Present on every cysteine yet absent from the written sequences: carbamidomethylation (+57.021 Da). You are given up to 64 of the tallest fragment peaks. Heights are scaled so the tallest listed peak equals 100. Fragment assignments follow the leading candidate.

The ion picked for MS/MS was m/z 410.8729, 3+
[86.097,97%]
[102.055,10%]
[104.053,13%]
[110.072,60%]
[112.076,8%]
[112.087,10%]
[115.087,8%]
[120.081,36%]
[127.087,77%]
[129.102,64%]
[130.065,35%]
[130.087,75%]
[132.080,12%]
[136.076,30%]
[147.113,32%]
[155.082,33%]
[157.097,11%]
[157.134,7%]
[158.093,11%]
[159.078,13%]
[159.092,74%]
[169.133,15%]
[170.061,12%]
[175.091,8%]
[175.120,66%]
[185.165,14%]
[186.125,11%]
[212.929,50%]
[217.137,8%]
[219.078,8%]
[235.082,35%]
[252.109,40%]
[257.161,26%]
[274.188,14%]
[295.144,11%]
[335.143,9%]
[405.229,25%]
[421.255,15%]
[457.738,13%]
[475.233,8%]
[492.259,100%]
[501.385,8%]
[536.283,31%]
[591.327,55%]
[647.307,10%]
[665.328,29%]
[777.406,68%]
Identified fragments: 175.120 = y1 +R; 274.188 = y2 +V; 405.229 = y3 +M; 492.259 = y4 +S; 591.327 = y5 +V; 777.406 = y6 +W; 457.738 = y7++ +H; 158.093 = y1-NH3; 257.161 = y2-NH3; 475.233 = y4-NH3; 104.053 = imm(M); 110.072 = imm(H); 112.087 = imm(R-NH3); 159.092 = imm(W)
Best hit: TTNHWVSMVR
Assignment confidence: 99%
Also possible: none
Elemental formula: C53H83N17O15S; Cleavages seen: 7 of 9; From protein: DUF885 domain-containing protein (DPMN_139419, A0A9D4G8J4); Stretches of unproven order: T1-N3

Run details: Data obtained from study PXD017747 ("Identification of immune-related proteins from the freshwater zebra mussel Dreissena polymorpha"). Sample origin: Dreissena polymorpha. Cleaved with trypsin. Instrument of acquisition: Q Exactive HF.